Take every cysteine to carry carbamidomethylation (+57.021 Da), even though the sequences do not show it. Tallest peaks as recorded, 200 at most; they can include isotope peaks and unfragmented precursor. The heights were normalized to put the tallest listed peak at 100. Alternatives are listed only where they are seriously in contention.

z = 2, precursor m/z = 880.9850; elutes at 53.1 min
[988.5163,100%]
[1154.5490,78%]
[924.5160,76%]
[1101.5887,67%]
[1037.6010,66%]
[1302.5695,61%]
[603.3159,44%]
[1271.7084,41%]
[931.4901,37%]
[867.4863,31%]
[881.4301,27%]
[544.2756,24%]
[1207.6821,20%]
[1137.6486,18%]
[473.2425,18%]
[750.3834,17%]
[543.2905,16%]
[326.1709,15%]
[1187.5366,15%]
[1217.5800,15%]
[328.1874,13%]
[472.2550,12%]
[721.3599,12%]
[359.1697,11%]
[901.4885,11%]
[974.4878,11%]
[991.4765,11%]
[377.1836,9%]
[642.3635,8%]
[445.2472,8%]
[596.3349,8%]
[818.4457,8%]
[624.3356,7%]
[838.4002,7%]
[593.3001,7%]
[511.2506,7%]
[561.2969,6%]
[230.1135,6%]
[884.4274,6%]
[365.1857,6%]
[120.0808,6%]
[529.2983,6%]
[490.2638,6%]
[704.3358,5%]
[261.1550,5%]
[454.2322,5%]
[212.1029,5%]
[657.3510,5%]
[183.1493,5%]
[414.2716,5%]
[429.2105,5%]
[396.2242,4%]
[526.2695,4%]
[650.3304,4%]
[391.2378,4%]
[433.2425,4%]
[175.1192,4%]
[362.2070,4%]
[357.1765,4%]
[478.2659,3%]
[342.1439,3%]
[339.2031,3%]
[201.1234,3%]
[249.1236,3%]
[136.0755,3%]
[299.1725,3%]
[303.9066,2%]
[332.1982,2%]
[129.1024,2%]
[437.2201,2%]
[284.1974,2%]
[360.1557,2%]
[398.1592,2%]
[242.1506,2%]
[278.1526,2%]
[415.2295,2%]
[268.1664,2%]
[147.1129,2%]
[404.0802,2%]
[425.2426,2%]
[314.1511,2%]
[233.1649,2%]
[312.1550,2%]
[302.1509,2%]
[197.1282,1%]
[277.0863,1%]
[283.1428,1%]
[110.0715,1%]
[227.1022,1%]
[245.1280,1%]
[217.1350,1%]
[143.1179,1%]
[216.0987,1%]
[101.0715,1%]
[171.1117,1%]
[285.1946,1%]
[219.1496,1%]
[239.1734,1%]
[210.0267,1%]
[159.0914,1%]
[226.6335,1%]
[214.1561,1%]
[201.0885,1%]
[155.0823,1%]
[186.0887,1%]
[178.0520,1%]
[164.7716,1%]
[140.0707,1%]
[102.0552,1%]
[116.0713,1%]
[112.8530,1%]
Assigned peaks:
ion	m/z
y1 +K	147.11
y3 +M[Oxidation]A	365.19
y4 +I	478.27
y5 +D	593.30
y6 +Q	721.36
y8 +PL	931.49
y9 +G	988.52
y10 +L	1101.59
y12 +AV	1271.71
b2 +QT	230.11
b3 +F	377.18
b4 +I	490.26
b5 +A	561.30
y1-H2O	129.10
y2-NH3	201.12
y4-CH4SO	414.27
y5-CH4SO	529.30
y6-NH3	704.34
y9-CH4SO	924.52
y10-CH4SO	1037.60
b2-H2O	212.10
b3-H2O	359.17
b3-NH3	360.16
b4-H2O	472.26
b4-NH3	473.24
b5-H2O	543.29
b5-NH3	544.28
b6-H2O	642.36
a1	101.07
int LGP	268.17
int IAV	284.20
int FIA	332.20
int PLQ	339.20
int LQD	357.18
int TFI	362.21
int GPLQ	396.22
int TFIA	433.24
int PLQD	454.23
imm. F	120.08
Sequences that fit:
1. QTFIAVLGPLQDIM[Oxidation]AK [very strong]
Mods: oxidation on M14
Formula: C80H133N19O23S
Mass error: +0.7 ppm
Matched intensity: 53%
Cleavages seen: 12 of 15
Source protein: cGMP-dependent protein kinase (PPAR00522_LOCUS3358, A0A7S0USJ8)
Residues: 283-298
Order not shown by the fragments: Q1-T2, P9-L10, M14-A15

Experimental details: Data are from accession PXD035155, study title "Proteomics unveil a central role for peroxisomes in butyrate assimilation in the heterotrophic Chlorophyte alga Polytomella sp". Material from Polytomella sp. SAG 198.80 was analysed. Experimental condition: strain: SAG 198.80; material: cells; medium: HAP medium with acetate (1 gC/L); time: exponential growth phase. Digest: trypsin. The spectra were recorded on Q Exactive HF.